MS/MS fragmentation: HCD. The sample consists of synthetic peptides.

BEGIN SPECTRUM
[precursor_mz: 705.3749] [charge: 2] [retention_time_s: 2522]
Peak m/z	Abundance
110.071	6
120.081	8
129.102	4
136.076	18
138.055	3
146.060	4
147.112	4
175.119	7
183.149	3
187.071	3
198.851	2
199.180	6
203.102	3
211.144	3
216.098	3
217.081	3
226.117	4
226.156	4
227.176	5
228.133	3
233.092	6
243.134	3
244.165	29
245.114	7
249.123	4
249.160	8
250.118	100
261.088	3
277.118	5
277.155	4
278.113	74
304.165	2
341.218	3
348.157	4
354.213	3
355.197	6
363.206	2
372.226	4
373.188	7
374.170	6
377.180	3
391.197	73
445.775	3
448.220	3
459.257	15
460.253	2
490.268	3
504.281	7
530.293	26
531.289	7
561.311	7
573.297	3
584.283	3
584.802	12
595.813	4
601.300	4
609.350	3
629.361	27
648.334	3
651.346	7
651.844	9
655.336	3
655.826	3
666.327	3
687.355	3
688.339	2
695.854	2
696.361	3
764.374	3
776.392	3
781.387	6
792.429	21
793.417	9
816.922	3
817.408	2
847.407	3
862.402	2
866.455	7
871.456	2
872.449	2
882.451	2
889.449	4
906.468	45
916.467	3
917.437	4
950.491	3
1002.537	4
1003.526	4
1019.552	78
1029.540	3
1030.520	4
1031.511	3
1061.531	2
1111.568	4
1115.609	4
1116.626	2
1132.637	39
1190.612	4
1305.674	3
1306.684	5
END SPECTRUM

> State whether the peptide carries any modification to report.
Negative.

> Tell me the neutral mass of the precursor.
1408.735 Da, from (m/z − 1.00728) × 2.

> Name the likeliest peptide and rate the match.
NYILNYVASQPK 99%

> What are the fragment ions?
129.102 y1-18; 136.076 imm(Y); 147.112 y1; 199.180 IL-28 internal; 216.098 SQ internal; 226.117 QP internal; 226.156 y2-18; 227.176 IL internal; 228.133 LN internal; 244.165 y2; 249.160 YI-28 internal; 250.118 a2; 261.088 b2-17; 277.155 YI internal; 278.113 b2; 341.218 ILN internal; 354.213 y3-18; 355.197 y3-17; 363.206 a3; 372.226 y3; 373.188 b3-18; 374.170 b3-17; 377.180 NYV internal; 391.197 b3; 448.220 NYVA internal; 459.257 y4; 490.268 LNYV internal; 504.281 b4; 530.293 y5; 601.300 b5-17; 629.361 y6; 781.387 b6; 792.429 y7; 889.449 y8-17; 906.468 y8; 1019.552 y9; 1115.609 y10-17; 1132.637 y10